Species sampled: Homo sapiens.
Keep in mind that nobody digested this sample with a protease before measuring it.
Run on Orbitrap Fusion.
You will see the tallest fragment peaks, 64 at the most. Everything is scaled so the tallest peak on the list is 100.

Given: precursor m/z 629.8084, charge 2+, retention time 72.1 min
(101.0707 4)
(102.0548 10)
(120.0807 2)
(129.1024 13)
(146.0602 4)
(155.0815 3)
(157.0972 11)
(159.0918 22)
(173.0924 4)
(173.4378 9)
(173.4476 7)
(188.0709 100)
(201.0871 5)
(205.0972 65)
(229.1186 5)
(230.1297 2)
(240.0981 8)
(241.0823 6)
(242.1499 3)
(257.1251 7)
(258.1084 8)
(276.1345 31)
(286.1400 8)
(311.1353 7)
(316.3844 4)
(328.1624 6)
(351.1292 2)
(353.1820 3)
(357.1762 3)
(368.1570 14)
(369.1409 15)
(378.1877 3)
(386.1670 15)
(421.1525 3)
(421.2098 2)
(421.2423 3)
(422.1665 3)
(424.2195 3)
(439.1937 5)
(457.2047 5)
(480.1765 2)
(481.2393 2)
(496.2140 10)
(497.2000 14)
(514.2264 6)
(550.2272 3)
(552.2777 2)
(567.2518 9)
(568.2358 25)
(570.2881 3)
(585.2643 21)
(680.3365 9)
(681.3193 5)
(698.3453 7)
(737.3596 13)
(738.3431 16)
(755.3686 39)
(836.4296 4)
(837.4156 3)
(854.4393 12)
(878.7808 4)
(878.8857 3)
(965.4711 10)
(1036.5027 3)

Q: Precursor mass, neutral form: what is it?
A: M = (m/z − 1.00728) × 2 = 1257.602 Da.

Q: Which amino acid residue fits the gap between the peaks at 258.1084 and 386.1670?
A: For a gap of 128.0586, the match is glutamine (Q), with residue mass 128.0586.

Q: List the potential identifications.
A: QEQQALGVEAW
Probability: 99%

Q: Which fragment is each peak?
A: 101.0707 is a(1)+; 102.0548 is imm E; 129.1024 is internal GV-CO; 157.0972 is internal GV; 159.0918 is imm W; 173.0924 is internal EA-CO; 201.0871 is internal EA; 205.0972 is y(1)+; 229.1186 is internal VE; 240.0981 is b(2)-H2O+; 241.0823 is b(2)-NH3+; 242.1499 is internal ALG; 257.1251 is internal QQ; 258.1084 is b(2)+; 276.1345 is y(2)+; 286.1400 is internal GVE; 328.1624 is internal QQA; 357.1762 is internal GVEA; 368.1570 is b(3)-H2O+; 369.1409 is b(3)-NH3+; 386.1670 is b(3)+; 457.2047 is internal EQQA; 496.2140 is b(4)-H2O+; 497.2000 is b(4)-NH3+; 514.2264 is b(4)+; 567.2518 is b(5)-H2O+; 568.2358 is b(5)-NH3+; 585.2643 is b(5)+; 680.3365 is b(6)-H2O+; 681.3193 is b(6)-NH3+; 698.3453 is b(6)+; 737.3596 is b(7)-H2O+; 738.3431 is b(7)-NH3+; 755.3686 is b(7)+; 836.4296 is b(8)-H2O+; 837.4156 is b(8)-NH3+; 854.4393 is b(8)+; 965.4711 is b(9)-H2O+; 1036.5027 is b(10)-H2O+